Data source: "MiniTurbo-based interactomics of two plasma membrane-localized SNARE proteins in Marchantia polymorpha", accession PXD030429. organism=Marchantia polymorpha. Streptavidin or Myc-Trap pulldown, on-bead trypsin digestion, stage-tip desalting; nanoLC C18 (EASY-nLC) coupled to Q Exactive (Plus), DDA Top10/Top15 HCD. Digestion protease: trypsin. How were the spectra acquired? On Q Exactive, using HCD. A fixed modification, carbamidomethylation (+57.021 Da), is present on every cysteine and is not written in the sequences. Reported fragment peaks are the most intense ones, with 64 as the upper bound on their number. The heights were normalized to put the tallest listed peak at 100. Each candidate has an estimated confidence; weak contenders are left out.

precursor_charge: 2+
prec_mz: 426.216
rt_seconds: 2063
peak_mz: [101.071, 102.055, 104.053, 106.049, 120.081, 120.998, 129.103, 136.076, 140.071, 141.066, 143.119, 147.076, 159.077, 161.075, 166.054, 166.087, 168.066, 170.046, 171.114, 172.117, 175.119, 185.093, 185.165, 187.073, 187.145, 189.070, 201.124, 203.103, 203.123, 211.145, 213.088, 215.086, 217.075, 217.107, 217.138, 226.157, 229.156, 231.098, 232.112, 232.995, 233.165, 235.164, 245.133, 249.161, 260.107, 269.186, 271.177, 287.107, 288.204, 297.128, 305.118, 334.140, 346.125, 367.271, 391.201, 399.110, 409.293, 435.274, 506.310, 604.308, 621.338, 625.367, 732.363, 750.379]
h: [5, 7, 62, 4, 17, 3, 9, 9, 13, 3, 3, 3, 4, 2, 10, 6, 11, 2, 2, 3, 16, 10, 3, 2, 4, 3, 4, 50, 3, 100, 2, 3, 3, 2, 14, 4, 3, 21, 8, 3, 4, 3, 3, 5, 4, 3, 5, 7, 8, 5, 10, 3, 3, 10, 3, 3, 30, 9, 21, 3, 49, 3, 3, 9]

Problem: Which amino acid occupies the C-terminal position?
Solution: Arginine (R)

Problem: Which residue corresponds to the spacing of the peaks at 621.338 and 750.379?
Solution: The match is glutamate (E): gap 129.041, residue mass 129.043.

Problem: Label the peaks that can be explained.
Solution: 203.103 -> a2, 621.338 -> y5, 506.310 -> y4, 231.098 -> b2, 120.081 -> immonium F, 175.119 -> y1, 750.379 -> y6, 435.274 -> y3, 288.204 -> y2, 102.055 -> immonium E, 271.177 -> y2-NH3, 334.140 -> int(DAF), 346.125 -> b3, 732.363 -> y6-H2O, 604.308 -> y5-NH3, 213.088 -> b2-H2O

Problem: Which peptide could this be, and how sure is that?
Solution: TEDAFIR (confident)

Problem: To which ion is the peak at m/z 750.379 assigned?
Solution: m/z 750.379 corresponds to y6, i.e. the last 6 residues (EDAFIR), charge 1+.

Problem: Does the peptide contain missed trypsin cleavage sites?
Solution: There are none.

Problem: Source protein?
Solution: Coatomer subunit delta (AXG93_3810s1120, A0A176VDM9), residues 448 to 454; the same sequence is also encoded elsewhere (other genes: 1).